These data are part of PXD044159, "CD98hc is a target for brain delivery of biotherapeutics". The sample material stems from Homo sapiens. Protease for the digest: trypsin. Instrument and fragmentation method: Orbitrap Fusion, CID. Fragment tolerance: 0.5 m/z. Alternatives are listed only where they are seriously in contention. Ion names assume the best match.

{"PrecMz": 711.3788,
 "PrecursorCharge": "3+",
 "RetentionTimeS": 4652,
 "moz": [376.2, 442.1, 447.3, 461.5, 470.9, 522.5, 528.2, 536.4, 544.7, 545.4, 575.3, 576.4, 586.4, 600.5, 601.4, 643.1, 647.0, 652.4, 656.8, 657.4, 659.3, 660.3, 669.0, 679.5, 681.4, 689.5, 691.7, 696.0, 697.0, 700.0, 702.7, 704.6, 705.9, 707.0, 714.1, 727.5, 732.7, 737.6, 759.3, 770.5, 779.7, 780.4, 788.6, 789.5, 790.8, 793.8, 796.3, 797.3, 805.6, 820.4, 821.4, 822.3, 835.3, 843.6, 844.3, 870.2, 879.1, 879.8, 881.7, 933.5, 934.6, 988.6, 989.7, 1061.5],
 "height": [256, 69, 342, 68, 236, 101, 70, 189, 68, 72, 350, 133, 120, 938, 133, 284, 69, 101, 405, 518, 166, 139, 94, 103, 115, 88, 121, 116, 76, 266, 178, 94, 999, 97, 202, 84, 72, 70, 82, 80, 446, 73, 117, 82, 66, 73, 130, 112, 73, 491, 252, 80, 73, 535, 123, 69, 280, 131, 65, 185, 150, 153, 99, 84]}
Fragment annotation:
m/z 376.2: y1 +K(+229.16)
m/z 447.3: y2 +A
m/z 575.3: y3 +Q
m/z 820.4: y5 +NM
m/z 933.5: y6 +I
m/z 1061.5: y7 +Q
m/z 669.0: y10^2 +SGM
m/z 737.6: y11^2 +H
m/z 528.2: b4
m/z 659.3: b5 +M
m/z 796.3: b6 +H
m/z 442.1: b7^2 +S
m/z 470.9: b8^2 +G
m/z 536.4: b9^2 +M
m/z 600.5: b10^2 +Q
m/z 656.8: b11^2 +I
m/z 714.1: b12^2 +N
m/z 779.7: b13^2 +M
m/z 843.6: b14^2 +Q
m/z 879.1: b15^2 or y14-18^2
m/z 576.4: y3 M+1
m/z 821.4: y5 M+1
Plausible peptides:
1. (+229.16)-AGAVMHSGMQINMQAK(+229.16): very high
Calculated monoisotopic mass: 2131.1106 Da; Precursor error: +1.9 ppm; Explained intensity: 51%; Bond coverage: 12 of 15; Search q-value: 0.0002